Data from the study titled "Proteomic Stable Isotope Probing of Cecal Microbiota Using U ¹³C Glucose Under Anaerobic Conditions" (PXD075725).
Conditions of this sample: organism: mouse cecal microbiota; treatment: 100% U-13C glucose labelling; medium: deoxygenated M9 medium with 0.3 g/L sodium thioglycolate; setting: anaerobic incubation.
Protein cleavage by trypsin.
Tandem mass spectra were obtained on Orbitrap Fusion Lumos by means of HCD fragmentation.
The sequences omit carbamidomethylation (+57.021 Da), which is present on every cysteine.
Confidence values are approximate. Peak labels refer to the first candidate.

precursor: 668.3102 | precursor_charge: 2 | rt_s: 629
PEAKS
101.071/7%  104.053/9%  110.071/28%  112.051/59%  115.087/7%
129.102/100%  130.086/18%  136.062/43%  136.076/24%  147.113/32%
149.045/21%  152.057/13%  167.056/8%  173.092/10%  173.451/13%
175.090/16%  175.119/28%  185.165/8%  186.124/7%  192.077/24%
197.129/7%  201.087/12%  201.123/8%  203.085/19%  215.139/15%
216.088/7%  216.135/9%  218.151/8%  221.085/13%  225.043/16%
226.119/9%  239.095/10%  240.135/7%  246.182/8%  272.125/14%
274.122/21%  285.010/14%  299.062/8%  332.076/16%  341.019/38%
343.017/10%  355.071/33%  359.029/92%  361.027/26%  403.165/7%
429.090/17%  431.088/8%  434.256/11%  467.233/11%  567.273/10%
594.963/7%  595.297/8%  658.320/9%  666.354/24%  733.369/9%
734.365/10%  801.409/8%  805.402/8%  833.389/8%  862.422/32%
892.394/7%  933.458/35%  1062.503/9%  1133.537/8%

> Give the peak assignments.
175.12 y1, 434.26 y3, 734.37 y6, 805.40 y7, 862.42 y8, 933.46 y9, 467.23 y9^2+, 1062.50 y10, 1133.54 y11, 567.27 y11^2+, 203.09 b2, 274.12 b3, 403.17 b4, 175.09 a2, 272.13 internal AAE, 104.05 immonium M

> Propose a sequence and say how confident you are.
MAAEAGANADKMR
Estimated probability: 99%